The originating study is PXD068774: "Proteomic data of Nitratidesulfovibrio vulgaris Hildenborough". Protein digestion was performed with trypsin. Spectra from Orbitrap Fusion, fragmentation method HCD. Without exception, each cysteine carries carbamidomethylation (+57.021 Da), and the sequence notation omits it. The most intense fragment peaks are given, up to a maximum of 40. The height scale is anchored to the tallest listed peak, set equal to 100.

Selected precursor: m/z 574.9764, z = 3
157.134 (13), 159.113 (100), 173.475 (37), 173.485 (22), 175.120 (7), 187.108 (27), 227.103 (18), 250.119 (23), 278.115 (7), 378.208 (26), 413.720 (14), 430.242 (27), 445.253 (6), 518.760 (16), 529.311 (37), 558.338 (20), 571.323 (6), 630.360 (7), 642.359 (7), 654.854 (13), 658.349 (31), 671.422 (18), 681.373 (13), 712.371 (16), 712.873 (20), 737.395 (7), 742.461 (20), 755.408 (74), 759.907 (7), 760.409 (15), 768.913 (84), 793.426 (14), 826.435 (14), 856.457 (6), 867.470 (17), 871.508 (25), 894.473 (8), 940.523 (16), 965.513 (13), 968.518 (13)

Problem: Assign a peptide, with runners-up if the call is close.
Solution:
  SVLDRAPQTPEVGPTR [99%]

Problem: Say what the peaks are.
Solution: 175.120 -> y1 +R | 430.242 -> y4 +GPT | 529.311 -> y5 +V | 658.349 -> y6 +E | 755.408 -> y7 +P | 378.208 -> y7^2 | 856.457 -> y8 +T | 654.854 -> y12^2 | 712.371 -> y13^2 +D | 768.913 -> y14^2 +L | 187.108 -> b2 +SV | 571.323 -> b5 +LDR | 642.359 -> b6 +A | 867.470 -> b8 +PQ | 968.518 -> b9 +T | 737.395 -> y7-18 | 759.907 -> y14-18^2 | 159.113 -> a2 | 940.523 -> a9 | 227.103 -> PE internal | 712.873 -> y13^2 13C

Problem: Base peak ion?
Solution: m/z 159.113 is assigned as a2, that is, the first 2 residues (SV), charge 1+, minus CO.

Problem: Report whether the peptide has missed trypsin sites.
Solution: The sequence shows 1: after R5.